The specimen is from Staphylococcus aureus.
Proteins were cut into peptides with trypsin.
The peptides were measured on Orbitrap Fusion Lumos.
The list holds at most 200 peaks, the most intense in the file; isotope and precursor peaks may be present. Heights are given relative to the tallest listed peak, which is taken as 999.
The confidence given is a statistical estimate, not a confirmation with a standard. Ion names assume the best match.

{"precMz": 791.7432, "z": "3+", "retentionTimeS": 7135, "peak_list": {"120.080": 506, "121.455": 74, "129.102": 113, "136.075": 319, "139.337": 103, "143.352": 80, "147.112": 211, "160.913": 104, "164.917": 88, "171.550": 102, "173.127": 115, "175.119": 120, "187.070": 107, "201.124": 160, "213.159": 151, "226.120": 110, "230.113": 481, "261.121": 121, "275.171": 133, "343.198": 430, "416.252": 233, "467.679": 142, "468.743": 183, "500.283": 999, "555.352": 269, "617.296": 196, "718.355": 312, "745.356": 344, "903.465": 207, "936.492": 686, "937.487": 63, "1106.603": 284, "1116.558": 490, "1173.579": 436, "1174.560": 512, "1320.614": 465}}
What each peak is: imm(F) (120.080), y1-H2O (129.102), y1 (147.112), internal-AD (187.070), internal-LV (213.159), internal-PQ (226.120), b2 (230.113), y2 (275.171), b3 (343.198), y4 (500.283), b5 (555.352), y6 (745.356), y10 (1173.579), y11 (1320.614)
Sequences that fit:
* TQILVAAGADLFGEEINMPQQK, 90%
PTMs: none | Elemental formula: C104H169N27O34S | Mass error: +1.3 ppm | Share of listed intensity explained: 50% | Backbone bonds with an ion: 9 of 21 | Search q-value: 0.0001 | Protein match: Pyruvate carboxylase (pycA, A0A0H3JRU9) | Protein positions: 313-334 | Taxon: Staphylococcus aureus | Residues whose order the peaks leave open: T1-Q2, L4-V5, A6-L11, G13-I16, N17-M18, P19-Q20